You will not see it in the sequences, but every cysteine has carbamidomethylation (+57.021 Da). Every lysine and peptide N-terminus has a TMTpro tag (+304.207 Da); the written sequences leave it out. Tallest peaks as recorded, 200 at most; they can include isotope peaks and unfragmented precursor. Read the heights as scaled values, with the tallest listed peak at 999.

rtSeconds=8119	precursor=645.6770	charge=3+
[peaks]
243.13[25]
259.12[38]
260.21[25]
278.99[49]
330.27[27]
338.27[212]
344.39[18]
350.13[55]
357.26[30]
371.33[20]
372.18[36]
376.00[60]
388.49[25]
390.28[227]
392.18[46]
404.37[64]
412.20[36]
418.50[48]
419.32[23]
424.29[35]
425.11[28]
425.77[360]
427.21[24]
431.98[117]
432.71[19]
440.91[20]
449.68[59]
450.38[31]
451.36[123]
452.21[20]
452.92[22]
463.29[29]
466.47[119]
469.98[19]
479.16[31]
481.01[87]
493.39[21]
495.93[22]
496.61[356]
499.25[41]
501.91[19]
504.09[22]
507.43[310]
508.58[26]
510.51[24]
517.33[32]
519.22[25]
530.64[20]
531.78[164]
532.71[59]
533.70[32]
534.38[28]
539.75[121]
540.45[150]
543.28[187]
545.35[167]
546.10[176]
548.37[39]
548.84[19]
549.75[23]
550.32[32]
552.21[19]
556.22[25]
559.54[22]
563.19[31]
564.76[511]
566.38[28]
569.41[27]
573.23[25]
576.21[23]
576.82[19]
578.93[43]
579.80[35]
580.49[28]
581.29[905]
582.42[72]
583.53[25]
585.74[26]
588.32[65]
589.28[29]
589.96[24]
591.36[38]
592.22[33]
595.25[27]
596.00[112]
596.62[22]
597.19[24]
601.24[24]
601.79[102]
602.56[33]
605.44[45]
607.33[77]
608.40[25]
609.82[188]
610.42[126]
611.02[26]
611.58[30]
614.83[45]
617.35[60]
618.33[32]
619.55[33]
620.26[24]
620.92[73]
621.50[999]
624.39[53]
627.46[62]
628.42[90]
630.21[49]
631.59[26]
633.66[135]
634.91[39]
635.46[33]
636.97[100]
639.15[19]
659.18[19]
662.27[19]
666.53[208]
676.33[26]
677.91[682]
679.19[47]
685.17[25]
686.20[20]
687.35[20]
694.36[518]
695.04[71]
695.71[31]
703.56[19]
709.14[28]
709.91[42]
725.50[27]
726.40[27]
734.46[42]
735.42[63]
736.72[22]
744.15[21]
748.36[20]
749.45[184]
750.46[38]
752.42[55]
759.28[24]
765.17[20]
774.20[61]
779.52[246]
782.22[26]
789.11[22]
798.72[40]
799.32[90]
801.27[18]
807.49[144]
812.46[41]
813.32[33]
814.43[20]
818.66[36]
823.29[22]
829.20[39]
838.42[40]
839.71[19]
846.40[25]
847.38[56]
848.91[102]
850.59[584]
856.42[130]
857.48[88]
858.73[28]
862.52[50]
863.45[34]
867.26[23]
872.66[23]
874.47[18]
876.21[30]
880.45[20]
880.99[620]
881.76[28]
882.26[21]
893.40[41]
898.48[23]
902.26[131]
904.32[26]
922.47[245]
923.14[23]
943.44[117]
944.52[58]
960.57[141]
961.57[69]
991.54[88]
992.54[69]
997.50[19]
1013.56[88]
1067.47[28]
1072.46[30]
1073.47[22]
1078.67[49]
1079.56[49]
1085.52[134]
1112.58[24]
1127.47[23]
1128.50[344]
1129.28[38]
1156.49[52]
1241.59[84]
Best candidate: VDFLAYDILDQYR, 99%
Calculated mass: 1934.0110 Da
Precursor error: -1.0 ppm
Matched intensity: 47%
Bonds covered: 9 of 12
Cleavage: one end was not made by the enzyme
Labelled peaks:
y2 +YR: 338.27
y4 +DQ: 581.29
y5 +L: 694.36
y6 +I: 807.49
y7 +D: 922.47
y8 +Y: 1085.52
y8^2+: 543.28
b3 +VDF: 666.53
b4 +L: 779.52
b4^2+: 390.28
b5 +A: 850.59
b5^2+: 425.77
b6 +Y: 1013.56
b6^2+: 507.43
b7 +D: 1128.50
b7^2+: 564.76
b8 +I: 1241.59
b8^2+: 621.50
b9^2+ +L: 677.91
b12^2+ +DQY: 880.99
y4 13C: 582.42

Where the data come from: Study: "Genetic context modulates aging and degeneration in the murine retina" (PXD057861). Species of origin: Mus musculus. Experimental condition: material: retina; mixed conditions: nine mouse strains at 4, 12 and 18 months, both sexes, plus pooled carrier channel. Proteolysis: trypsin. Fragmentation was carried out by CID, with Orbitrap Eclipse as the instrument. MS2 resolution: low (0.5 m/z tolerance).